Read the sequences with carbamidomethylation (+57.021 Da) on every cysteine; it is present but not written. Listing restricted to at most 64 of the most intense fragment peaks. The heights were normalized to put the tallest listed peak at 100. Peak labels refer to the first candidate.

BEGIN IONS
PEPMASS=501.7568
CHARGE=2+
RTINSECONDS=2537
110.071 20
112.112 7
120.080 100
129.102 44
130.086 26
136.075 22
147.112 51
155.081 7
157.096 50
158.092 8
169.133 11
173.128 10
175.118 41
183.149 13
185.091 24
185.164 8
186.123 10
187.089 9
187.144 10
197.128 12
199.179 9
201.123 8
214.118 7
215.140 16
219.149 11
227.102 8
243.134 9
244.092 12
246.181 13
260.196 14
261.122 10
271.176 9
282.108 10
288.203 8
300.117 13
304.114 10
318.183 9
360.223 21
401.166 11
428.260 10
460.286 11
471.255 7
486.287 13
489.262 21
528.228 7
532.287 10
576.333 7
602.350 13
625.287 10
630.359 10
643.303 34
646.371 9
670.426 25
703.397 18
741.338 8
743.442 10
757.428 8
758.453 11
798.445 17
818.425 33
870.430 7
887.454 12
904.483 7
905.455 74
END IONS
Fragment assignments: y1-H2O at 129.10 | y1-NH3 at 130.09 | y1 at 147.11 | a2 at 157.10 | b2 at 185.09 | int. NV-CO at 186.12 | int. TI-CO at 187.14 | int. TI-H2O at 197.13 | int. NV at 214.12 | int. TI at 215.14 | int. IE at 243.13 | int. EN at 244.09 | y2 at 246.18 | b3-H2O at 282.11 | b3 at 300.12 | int. SDT at 304.11 | y3 at 360.22 | b4 at 401.17 | y4-H2O at 471.26 | y4 at 489.26 | y5 at 602.35 | b6-H2O at 625.29 | y6 at 703.40 | y7 at 818.43 | y8-H2O at 887.45 | y8 at 905.46
Sequence: PSDTIENVK
How sure: 99%
Runners-up: nothing close
Chemical formula: C42H71N11O17 | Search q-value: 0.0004 | Observed mass: 1001.499 Da | Specificity: one end was not made by the enzyme

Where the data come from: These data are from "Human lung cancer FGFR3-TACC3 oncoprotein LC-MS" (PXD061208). Sample origin: Homo sapiens. Conditions of this sample: strain: A549; material: cell lysate immunoprecipitate; genotype: FGFR3 overexpression; extract: anti-FLAG immunoprecipitation. The protease used was trypsin. Measured on Orbitrap Exploris 480 (HCD).